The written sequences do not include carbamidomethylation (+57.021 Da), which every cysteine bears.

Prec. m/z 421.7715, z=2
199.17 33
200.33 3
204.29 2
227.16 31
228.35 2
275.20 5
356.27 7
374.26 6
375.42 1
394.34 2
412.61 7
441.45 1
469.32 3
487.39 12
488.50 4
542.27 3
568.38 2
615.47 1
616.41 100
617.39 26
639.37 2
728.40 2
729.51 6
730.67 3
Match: LLELVAGK (confidence 99%)
PTMs: none; Chemical formula: C39H71N9O11; Intensity explained: 90%; Backbone bonds with an ion: 6 of 7; From protein: 3-hydroxyacyl-CoA dehydrogenase (MXAN_5136, Q1D233); Protein positions: 165-172; Species: Myxococcus xanthus; Observed mass: 841.528 Da
Explained peaks: 204.29: y2, 275.20: y3, 374.26: y4, 487.39: y5, 616.41: y6, 729.51: y7, 227.16: b2, 469.32: b4, 568.38: b5, 639.37: b6, 199.17: a2, 375.42: y4 13C, 488.50: y5 13C, 617.39: y6 13C, 730.67: y7 13C

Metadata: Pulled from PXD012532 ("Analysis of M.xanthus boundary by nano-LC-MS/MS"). The sample analysed here came from Myxococcus xanthus DK 1622. Conditions of this sample: strain: DK1622; material: colony cells from interaction zone; medium: CTT agar (1.5%); pairing: wild type with wild type (non-boundary); genotype: wild type. Cleavage enzyme: trypsin. Tandem mass spectra were obtained on LTQ Orbitrap Velos by means of CID fragmentation. Expect fragment mass errors of up to 0.5 m/z.